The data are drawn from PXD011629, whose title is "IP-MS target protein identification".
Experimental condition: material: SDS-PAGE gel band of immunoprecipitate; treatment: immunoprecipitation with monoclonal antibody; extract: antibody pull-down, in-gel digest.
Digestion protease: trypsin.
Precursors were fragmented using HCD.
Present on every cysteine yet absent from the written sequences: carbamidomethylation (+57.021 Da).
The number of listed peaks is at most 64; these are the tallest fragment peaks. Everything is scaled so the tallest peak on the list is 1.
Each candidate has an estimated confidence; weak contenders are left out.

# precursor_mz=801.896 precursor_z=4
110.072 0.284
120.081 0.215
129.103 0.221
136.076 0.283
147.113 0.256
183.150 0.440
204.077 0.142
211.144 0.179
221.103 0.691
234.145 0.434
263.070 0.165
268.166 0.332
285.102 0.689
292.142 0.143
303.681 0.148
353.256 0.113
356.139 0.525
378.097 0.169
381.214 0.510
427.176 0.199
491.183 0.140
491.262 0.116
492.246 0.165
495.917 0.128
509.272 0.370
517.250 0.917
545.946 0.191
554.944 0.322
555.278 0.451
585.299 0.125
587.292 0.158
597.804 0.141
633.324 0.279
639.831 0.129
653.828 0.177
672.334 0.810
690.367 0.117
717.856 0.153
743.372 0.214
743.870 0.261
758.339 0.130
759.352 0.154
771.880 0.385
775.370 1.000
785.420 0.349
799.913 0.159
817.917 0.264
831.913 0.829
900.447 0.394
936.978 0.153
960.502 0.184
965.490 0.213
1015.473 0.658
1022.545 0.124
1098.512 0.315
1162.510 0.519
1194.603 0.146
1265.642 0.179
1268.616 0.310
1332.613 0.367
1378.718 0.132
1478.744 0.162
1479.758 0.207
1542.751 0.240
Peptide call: M(+15.99)HAAYIRPGGVHQDLPLGLM(+15.99)DDIYQFSK (0.99)
Mods: oxidation on M1 and oxidation on M20 | Chemical formula: C143H218N38O42S2 | Calculated mass: 3203.5532 Da | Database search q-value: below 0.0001 | Neutral mass: 3203.555 Da | Order not fixed by the main ion series: M1-H2, Y5-V11
Matched peaks:
| m/z | ion |
|---|---|
| 110.07 | Imm-H |
| 120.08 | Imm-F |
| 129.10 | y1-18 |
| 136.08 | Imm-Y |
| 147.11 | y1 |
| 183.15 | int(LP-28) |
| 211.14 | int(LP) |
| 221.10 | b2-64 |
| 234.15 | y2 |
| 263.07 | int(M(+15.99)D) |
| 268.17 | int(PLG) |
| 285.10 | b2 |
| 292.14 | b3-64 |
| 356.14 | b3 |
| 378.10 | int(M(+15.99)DD) |
| 381.21 | y3 |
| 427.18 | b4 |
| 491.18 | int(LM(+15.99)DD) |
| 491.26 | y4-18 |
| 492.25 | y4-17 |
| 509.27 | y4 |
| 517.25 | b14^3 |
| 554.94 | b15^3 |
| 555.28 | b15^3 iso1 |
| 585.30 | b11^2 |
| 587.29 | b16^3 |
| 653.83 | b12^2 |
| 672.33 | y5 |
| 717.86 | b13^2 |
| 771.88 | y13^2 |
| 775.37 | b14^2 |
| 785.42 | y6 |
| 831.91 | b15^2 |
| 900.45 | y7 |
| 936.98 | b17^2 |
| 965.49 | b18^2 |
| 1015.47 | y8 |
| 1098.51 | y9-64 |
| 1162.51 | y9 |
| 1268.62 | y11-64 |
| 1332.61 | y11 |
| 1478.74 | y13-64 |
| 1479.76 | y13-64 iso1 |
| 1542.75 | y13 |